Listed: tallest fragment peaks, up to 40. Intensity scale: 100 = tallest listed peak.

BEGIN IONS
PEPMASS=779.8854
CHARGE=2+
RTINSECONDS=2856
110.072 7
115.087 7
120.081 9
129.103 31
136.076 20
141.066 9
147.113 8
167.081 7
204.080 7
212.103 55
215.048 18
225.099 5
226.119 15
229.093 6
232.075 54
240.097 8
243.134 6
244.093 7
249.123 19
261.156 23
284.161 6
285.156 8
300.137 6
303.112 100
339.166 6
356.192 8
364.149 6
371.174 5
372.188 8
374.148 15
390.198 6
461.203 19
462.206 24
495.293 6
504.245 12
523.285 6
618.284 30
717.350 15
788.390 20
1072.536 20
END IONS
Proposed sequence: AC(cam)AALGNLAVNNENK
P(correct): 99%
Calculated monoisotopic mass: 1557.7569 Da
Explained intensity: 58%
Bond coverage: 11 of 14
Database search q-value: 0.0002
Measured neutral mass: 1557.756 Da
Order taken from the database: A1-C2, G6-L8
Peaks accounted for: y1 (147.113) | y2 (261.156) | y3 (390.198) | y4 (504.245) | y5 (618.284) | y6 (717.350) | y7 (788.390) | y10 (1072.536) | b2 (232.075) | b3 (303.112) | b4 (374.148) | y1-H2O (129.103) | y3-H2O (372.188) | a2 (204.080) | internal NN (229.093) | internal NE (244.093) | internal LGN (285.156) | internal ALGN (356.192)

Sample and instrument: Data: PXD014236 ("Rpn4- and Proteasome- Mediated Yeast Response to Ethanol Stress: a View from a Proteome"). The analysed material came from Saccharomyces cerevisiae. Sample details: medium: YPD. The digesting enzyme was trypsin. The instrument in this experiment was Q Exactive HF.